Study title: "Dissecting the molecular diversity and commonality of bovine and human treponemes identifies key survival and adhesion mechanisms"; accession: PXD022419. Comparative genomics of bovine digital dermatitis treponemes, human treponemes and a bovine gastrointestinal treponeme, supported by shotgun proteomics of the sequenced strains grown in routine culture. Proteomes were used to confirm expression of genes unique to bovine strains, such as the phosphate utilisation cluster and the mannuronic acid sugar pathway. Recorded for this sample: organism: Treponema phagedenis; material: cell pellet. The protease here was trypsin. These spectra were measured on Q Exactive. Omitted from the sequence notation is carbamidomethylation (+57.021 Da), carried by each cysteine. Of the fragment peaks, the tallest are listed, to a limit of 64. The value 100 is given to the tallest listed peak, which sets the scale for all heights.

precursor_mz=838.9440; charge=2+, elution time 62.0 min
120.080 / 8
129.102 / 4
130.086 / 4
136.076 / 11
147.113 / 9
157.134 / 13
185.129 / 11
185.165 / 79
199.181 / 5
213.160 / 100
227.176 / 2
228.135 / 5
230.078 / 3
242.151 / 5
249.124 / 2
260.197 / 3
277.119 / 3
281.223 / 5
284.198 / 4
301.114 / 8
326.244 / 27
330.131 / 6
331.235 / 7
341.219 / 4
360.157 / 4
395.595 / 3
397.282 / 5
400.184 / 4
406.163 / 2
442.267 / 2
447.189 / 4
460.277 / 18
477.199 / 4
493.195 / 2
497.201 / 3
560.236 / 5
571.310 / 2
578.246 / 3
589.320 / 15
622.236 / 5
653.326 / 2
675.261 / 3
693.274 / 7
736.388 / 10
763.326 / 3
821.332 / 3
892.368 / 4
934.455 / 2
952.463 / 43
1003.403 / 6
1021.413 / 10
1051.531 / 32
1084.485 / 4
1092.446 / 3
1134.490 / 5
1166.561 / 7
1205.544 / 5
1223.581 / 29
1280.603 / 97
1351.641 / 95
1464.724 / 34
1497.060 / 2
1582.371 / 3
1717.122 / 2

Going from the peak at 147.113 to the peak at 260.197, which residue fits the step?
The gap equals 113.084 and corresponds to leucine or isoleucine (L/I), which has a residue mass of 113.084.

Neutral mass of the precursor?
1675.873 Da [(m/z − 1.00728) × 2].

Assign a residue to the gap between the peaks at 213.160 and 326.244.
The gap comes to 113.084. The residue that fits is leucine or isoleucine (L/I), residue mass 113.084.

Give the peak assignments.
y(1) 147.113
y(2) 260.197
y(3) 331.235
y(4) 460.277
y(5) 589.320
y(6) 736.388
y(8) 952.463
y(9) 1051.531
y(10) 1166.561
y(11) 1223.581
y(12) 1280.603
y(13) 1351.641
y(14) 1464.724
b(2) 213.160
b(3) 326.244
b(4) 397.282
y(1)-H2O 129.102
y(1)-NH3 130.086
y(4)-H2O 442.267
y(5)-H2O 571.310
y(8)-H2O 934.455
a(2) 185.165
IA-CO internal 157.134
IA internal 185.129
II-CO internal 199.181
II internal 227.176
GGD internal 230.078
IAG internal 242.151
TF internal 249.124
FE internal 277.119
AGGD internal 301.114
DVD internal 330.131
FEE internal 406.163
FEEA internal 477.199
DTFE internal 493.195
imm(F) 120.080

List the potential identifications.
- VIIAGGDVDTFEEAIK (99%)